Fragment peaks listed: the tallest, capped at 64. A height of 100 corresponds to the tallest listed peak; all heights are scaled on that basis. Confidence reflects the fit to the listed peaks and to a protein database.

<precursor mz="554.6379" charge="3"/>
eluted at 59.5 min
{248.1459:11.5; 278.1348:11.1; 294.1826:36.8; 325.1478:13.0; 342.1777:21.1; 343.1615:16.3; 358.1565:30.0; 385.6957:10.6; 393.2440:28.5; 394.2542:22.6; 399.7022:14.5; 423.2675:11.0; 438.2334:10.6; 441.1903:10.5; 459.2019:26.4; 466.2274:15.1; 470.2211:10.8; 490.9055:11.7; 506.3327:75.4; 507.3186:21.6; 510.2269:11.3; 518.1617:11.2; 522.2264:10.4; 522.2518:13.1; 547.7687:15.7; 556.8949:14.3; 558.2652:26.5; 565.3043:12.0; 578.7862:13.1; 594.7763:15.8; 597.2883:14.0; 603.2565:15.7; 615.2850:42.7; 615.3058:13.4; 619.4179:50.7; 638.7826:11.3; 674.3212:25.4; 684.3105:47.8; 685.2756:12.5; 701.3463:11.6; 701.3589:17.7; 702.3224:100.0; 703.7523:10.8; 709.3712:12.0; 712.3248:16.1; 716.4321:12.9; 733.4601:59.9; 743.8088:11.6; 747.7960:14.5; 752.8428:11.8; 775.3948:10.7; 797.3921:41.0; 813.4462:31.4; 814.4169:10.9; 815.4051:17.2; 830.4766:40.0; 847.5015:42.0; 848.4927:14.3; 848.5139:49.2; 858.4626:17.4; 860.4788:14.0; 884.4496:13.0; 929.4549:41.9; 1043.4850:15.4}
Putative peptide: GYHSIGSINNIIVFK
How sure: 99%
Also possible: none found
Precursor error: -1.1 ppm
Backbone bonds with an ion: 10 of 14
Precursor neutral mass: 1660.892 Da
Fragment assignments: {"294.1826": "y2", "342.1777": "int INN", "358.1565": "b3", "393.2440": "y3", "506.3327": "y4", "522.2518": "b10(2+)", "558.2652": "b5", "578.7862": "b11(2+)", "597.2883": "b6-H2O", "615.2850": "b6", "619.4179": "y5", "674.3212": "a7", "684.3105": "b7-H2O", "702.3224": "b7", "716.4321": "y6-NH3", "733.4601": "y6", "797.3921": "b8-H2O", "815.4051": "b8", "830.4766": "y7-NH3", "847.5015": "y7", "929.4549": "b9", "1043.4850": "b10"}

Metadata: Sample origin: Adineta vaga. Sample details: material: whole animal soluble protein extract. The digesting enzyme was trypsin. Acquisition was done on timsTOF Pro.